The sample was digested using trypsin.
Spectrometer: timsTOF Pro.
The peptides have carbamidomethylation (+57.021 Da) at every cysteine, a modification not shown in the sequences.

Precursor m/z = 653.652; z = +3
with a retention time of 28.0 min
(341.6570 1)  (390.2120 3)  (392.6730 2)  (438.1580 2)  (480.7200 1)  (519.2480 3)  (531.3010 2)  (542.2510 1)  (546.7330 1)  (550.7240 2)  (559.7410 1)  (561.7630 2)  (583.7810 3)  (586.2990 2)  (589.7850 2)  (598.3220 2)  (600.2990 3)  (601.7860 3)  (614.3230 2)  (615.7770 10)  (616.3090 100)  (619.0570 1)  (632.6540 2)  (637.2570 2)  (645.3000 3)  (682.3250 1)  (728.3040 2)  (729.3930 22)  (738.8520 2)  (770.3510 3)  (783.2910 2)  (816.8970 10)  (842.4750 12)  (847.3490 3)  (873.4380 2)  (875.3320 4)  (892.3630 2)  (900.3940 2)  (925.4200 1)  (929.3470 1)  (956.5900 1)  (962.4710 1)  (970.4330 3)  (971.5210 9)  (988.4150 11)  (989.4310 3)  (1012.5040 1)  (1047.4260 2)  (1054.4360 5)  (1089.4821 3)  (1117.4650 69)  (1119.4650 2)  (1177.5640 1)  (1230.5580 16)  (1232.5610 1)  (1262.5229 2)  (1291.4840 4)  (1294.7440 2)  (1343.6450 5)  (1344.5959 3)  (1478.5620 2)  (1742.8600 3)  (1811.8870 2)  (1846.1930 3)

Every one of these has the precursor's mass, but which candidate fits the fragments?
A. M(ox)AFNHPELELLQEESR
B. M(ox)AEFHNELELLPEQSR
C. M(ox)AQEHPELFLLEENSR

B

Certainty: confident, 99%
Fragment matches: 390.21 [y3], 519.25 [y4], 550.72 [b9-NH3++], 598.32 [y10-H2O++], 615.78 [b10++], 616.31 [y5], 729.39 [y6], 842.48 [y7], 875.33 [b7], 971.52 [y8], 988.42 [b8], 1117.47 [b9], 1230.56 [b10], 1343.65 [b11], 1811.89 [y15]